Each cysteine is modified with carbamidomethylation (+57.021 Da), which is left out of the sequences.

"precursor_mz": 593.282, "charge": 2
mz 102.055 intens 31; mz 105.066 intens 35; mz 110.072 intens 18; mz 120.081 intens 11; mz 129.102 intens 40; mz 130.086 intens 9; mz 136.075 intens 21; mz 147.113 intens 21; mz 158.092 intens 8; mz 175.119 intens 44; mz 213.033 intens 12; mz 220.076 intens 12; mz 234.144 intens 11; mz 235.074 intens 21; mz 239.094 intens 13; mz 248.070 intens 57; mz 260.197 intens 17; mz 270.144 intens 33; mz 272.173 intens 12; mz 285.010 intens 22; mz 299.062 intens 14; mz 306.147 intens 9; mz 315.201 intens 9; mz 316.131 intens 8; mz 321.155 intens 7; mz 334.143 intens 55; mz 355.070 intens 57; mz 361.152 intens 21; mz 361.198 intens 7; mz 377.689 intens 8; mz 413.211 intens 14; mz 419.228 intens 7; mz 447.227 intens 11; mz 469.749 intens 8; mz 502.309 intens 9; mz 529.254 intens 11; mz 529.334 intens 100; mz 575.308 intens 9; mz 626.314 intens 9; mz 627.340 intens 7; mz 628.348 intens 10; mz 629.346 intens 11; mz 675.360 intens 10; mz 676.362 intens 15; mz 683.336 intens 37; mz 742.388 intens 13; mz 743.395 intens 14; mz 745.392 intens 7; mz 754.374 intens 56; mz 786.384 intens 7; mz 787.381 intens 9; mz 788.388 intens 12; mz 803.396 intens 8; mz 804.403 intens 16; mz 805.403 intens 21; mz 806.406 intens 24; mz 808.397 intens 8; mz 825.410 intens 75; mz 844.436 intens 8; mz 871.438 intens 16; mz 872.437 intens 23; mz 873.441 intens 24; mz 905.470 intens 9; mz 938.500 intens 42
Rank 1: SCLAAGHQWR
Confidence: near certain, 99%
Modifications: only the fixed ones | Calculated mass: 1184.5509 Da | Protein match: Fat storage-inducing transmembrane protein 1 (Fitm1, Q91V79) | Residues: 170-179 | Protein's organism: Mus musculus | Order not fixed by the main ion series: S1-C2, H7-Q8
Peak identities:
175.119 → y1
361.198 → y2
626.314 → y4
683.336 → y5
754.374 → y6
377.689 → y6++
825.410 → y7
413.211 → y7++
938.500 → y8
469.749 → y8++
248.070 → b2
361.152 → b3
158.092 → y1-NH3
220.076 → a2
110.072 → Imm-H

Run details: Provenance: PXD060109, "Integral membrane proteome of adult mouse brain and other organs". Sample source (organism): Mus musculus. Experimental condition: genotype: wild type; material: skeletal muscle; extract: integral membrane fraction (carbonate-extracted); time: adult. The proteins underwent trypsin digestion.